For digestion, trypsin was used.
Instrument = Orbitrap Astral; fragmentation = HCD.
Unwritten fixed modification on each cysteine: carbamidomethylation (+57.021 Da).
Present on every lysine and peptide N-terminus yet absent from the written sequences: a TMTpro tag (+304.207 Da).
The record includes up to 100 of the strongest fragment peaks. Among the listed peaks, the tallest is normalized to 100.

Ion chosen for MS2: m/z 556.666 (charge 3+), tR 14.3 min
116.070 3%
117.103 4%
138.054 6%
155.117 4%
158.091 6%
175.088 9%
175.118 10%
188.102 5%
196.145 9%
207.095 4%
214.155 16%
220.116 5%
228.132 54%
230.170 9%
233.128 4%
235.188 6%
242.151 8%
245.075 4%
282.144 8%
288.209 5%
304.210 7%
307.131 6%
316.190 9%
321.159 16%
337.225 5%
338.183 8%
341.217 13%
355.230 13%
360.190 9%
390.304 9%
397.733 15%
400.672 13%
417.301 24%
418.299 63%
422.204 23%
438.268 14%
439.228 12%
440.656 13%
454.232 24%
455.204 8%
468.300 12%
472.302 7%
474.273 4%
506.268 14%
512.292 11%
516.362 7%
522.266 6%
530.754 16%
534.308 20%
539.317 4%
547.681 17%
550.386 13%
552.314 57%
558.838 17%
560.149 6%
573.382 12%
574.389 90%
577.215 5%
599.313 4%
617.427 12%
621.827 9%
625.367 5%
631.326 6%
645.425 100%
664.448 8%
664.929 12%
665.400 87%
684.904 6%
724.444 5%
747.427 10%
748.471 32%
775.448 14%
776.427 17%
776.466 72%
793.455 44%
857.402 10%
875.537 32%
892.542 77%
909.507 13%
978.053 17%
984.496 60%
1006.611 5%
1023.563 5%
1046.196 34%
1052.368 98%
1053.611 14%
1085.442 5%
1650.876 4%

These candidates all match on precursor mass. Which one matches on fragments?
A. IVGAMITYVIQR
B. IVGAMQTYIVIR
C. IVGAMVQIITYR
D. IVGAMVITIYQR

Answer: C (IVGAMVQIITYR). Matching the b and y ions to the spectrum gives 8 for A, 8 for B, 14 for C and 10 for D.

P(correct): 0.99
Peak assignments: 175.118 -> y1, 338.183 -> y2, 439.228 -> y3, 220.116 -> y3^2, 552.314 -> y4, 665.400 -> y5, 793.455 -> y6, 1023.563 -> y8, 512.292 -> y8^2, 418.299 -> b1, 574.389 -> b3, 645.425 -> b4, 776.466 -> b5, 875.537 -> b6, 158.091 -> y1-NH3, 321.159 -> y2-NH3, 422.204 -> y3-NH3, 534.308 -> y4-H2O, 775.448 -> y6-H2O, 776.427 -> y6-NH3, 390.304 -> a1, 617.427 -> a4, 748.471 -> a5, 214.155 -> internal-QI-CO, 228.132 -> internal-VQ, 242.151 -> internal-QI, 341.217 -> internal-VQI